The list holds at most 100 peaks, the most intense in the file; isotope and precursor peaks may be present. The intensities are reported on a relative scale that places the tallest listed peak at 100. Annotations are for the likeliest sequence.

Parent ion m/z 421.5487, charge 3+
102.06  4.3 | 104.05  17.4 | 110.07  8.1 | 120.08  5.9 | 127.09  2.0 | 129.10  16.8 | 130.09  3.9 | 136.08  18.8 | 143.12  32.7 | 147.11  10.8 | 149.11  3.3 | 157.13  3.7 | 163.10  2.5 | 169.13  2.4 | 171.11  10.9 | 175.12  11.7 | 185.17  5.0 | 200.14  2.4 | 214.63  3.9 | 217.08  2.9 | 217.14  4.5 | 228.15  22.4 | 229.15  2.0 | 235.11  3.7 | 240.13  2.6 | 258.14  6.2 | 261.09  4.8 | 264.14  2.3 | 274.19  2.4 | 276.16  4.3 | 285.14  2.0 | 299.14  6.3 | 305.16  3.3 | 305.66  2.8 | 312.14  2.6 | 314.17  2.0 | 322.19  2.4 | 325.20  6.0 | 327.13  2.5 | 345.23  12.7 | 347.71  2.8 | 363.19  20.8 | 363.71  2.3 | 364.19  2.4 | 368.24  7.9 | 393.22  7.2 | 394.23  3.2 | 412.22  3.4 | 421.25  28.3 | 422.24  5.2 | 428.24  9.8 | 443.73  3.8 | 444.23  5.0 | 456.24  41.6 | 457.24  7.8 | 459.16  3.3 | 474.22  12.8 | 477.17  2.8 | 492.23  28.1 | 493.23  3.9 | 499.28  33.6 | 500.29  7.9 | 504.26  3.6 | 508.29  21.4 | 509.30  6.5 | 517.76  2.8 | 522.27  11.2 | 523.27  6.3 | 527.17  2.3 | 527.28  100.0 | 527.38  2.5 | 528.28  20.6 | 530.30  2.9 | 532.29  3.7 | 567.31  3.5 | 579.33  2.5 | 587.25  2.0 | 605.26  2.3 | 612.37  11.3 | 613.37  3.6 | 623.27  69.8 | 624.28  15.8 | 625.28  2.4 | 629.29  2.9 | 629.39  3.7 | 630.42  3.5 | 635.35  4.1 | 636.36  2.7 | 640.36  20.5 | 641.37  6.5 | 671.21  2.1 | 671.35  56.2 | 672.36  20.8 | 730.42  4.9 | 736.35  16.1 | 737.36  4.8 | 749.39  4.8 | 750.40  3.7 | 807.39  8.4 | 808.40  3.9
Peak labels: y1 +K at 147.11, y2 +E at 276.16, y3 +S at 363.19, y4 +E at 492.23, y5 +M at 623.27, y5++ at 312.14, y6 +I at 736.35, y7 +A at 807.39, b2 +RA at 228.15, b3 +P at 325.20, b3++ at 163.10, b4 +M at 456.24, b5 +A at 527.28, b5++ at 264.14, b6 +I at 640.36, y1-H2O at 129.10, y1-NH3 at 130.09, y2-H2O at 258.14, y4-H2O at 474.22, y5-H2O at 605.26, a4 at 428.24, a5 at 499.28, a6 at 612.37, int. ES at 217.08, int. ME at 261.09, int. MESE at 477.17, Imm-E at 102.06, Imm-M at 104.05, b2 isotope at 229.15, y3 isotope at 364.19, b4 isotope at 457.24, y4 isotope at 493.23, a5 isotope at 500.29, b5 isotope at 528.28, a6 isotope at 613.37, y5 isotope at 624.28, y5 2nd isotope at 625.28, b6 isotope at 641.37, y6 isotope at 737.36, y7 isotope at 808.40
Candidates:
* RAPMAIMESEK	high, 99%
Modifications: none
Molecular formula: C52H91N15O17S2
Theoretical neutral mass: 1261.6159 Da
Precursor mass error: +6.6 ppm
Explained intensity: 58%
Backbone bonds with an ion: 9 of 10
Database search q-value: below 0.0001
Taxon: Methanococcus maripaludis
Neutral mass: 1261.624 Da
Order taken from the database: R1-A2

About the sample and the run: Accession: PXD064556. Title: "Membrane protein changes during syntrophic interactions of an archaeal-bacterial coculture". Species in the dataset: Nitratidesulfovibrio vulgaris str. Hildenborough and Methanococcus maripaludis S2. Conditions of this sample: material: whole cells; medium: CCMA medium, anaerobic, 37 °C; time: stationary phase. Protease: trypsin. Mass spectrometer: Orbitrap Exploris 480. Fragmentation method: HCD.